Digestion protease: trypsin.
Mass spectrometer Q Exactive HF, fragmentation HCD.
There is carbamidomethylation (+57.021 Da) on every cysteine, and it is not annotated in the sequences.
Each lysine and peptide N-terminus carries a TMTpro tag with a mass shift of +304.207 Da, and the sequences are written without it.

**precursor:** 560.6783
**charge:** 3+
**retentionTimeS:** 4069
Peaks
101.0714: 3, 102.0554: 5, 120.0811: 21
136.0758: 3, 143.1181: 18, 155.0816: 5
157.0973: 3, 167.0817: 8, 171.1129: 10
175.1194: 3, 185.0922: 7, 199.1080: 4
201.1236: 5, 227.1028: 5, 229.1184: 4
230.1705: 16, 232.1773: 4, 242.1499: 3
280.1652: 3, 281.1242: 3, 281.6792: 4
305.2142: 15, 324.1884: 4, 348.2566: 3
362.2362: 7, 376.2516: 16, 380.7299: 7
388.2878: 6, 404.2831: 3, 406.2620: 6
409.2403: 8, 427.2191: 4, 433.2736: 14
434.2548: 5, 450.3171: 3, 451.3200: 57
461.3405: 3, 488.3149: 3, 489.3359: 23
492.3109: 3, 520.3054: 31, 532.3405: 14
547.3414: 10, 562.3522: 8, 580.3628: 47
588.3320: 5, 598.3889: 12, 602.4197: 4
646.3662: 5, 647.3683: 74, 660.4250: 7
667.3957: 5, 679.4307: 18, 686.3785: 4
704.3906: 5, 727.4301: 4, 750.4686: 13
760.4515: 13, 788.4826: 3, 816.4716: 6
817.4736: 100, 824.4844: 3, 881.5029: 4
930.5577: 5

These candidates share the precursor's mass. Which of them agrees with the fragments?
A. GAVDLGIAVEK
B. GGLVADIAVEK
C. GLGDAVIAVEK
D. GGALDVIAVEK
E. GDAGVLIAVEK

It's A: GAVDLGIAVEK. Ion matches (b and y): 11 for A, 8 for B, 9 for C, 7 for D and 8 for E.

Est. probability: 99%
What each peak is:
102.0554  imm. E
143.1181  internal AV-CO
171.1129  internal AV
201.1236  internal DL-CO
229.1184  internal DL
242.1499  internal GIA
281.6792  y2-H2O 2+
305.2142  intact tag
362.2362  b1
433.2736  b2
451.3200  y1
532.3405  b3
562.3522  y2-H2O
580.3628  y2
647.3683  b4
679.4307  y3
750.4686  y4
760.4515  b5
817.4736  b6
930.5577  b7